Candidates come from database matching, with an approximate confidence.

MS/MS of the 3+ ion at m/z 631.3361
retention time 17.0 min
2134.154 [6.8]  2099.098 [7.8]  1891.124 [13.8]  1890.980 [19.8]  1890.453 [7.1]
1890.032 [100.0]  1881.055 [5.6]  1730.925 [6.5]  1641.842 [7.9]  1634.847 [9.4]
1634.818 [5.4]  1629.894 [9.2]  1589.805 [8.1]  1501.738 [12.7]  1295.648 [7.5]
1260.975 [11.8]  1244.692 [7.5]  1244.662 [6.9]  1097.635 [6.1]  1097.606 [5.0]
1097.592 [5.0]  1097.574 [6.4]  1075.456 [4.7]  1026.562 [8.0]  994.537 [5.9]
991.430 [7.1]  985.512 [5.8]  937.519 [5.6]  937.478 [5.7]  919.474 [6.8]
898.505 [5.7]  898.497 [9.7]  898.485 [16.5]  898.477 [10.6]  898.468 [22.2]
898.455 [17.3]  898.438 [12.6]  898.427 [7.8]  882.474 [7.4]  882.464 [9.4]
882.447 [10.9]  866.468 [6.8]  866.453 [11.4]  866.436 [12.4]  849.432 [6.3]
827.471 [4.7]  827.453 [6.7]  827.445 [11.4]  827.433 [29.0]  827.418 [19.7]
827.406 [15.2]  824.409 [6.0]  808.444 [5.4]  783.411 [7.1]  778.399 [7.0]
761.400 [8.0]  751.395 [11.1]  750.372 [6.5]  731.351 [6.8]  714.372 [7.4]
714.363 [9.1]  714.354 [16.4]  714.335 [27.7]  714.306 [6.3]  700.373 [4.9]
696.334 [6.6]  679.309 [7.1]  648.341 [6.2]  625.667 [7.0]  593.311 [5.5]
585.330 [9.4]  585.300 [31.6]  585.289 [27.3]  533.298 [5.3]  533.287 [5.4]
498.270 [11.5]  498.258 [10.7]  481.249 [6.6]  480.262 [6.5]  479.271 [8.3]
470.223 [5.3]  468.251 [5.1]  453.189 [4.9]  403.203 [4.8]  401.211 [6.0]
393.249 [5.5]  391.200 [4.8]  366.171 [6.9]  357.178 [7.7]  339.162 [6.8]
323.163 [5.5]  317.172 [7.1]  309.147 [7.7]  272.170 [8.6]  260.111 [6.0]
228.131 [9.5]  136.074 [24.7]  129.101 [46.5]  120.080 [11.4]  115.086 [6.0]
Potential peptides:
1. KELNYFAKALESPERP [0.99]
Calculated monoisotopic mass: 1890.9840 Da | Bonds covered: 13 of 15
Peak identities: 585.300 [y5], 827.433 [y7], 714.335 [y6], 136.074 [imm. Y], 898.468 [y8], 866.436 [b7], 498.270 [y4], 120.080 [imm. F], 882.447 [y15^2], 1634.847 [y14], 272.170 [y2], 761.400 [y13^2], 1026.562 [y9], 357.178 [ELN internal], 778.399 [b6-NH3], 625.667 [parent-NH3^3], 1244.662 [y11], 339.162 [ELN-H2O internal], 481.249 [y4-NH3], 696.334 [y6-H2O], 480.262 [y4-H2O], 849.432 [b7-NH3], 648.341 [b5], 401.211 [y3], 994.537 [b8], 533.287 [b9^2], 468.251 [b4-NH3], 1097.592 [y10], 391.200 [LNY internal]

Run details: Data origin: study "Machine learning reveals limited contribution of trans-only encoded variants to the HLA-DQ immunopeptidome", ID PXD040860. Origin (species): Homo sapiens. Recorded for this sample: run type: fraction series; strain: IHW09013; material: HLA-homozygous B lymphoblastoid cells; medium: RPMI with 15% fetal bovine serum and sodium pyruvate; extract: HLA-DQ-bound peptides (SPVL3 antibody affinity eluate); fraction: RP-HPLC fraction 22. Peptides analyzed as is, no protease digest. Analysis was carried out on TripleTOF 5600.